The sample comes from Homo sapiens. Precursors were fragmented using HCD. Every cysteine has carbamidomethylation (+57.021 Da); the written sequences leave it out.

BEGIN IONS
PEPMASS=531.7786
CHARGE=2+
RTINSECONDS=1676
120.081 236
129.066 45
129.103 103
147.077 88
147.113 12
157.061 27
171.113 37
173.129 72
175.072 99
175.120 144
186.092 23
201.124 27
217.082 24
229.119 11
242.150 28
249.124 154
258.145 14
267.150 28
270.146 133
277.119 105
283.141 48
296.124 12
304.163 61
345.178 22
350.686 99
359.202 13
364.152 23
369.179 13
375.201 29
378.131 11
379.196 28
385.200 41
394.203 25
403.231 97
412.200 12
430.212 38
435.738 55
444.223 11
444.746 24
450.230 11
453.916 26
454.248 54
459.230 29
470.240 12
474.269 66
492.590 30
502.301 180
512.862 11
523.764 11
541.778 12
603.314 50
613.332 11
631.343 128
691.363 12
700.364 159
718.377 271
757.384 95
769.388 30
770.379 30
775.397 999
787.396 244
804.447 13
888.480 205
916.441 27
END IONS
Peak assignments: 147.077 a2; 157.061 b2-18; 171.113 int. LG; 173.129 int. SL-28; 175.072 b2; 175.120 y1; 201.124 int. SL; 217.082 int. SE; 229.119 int. EV; 258.145 int. SLG; 270.146 b3-18; 304.163 y2; 345.178 b4; 350.686 y6-18^2+; 379.196 y7-18^2+; 403.231 y3; 435.738 y8-18^2+; 444.746 y8^2+; 502.301 y4; 613.332 y5-18; 631.343 y5; 700.364 y6-18; 718.377 y6; 757.384 y7-18; 775.397 y7; 888.480 y8
Leading candidate: SSLGSEVVER 0.99
Chemical formula: C43H75N13O18; Calculated mass: 1061.5353 Da; Intensity explained: 65%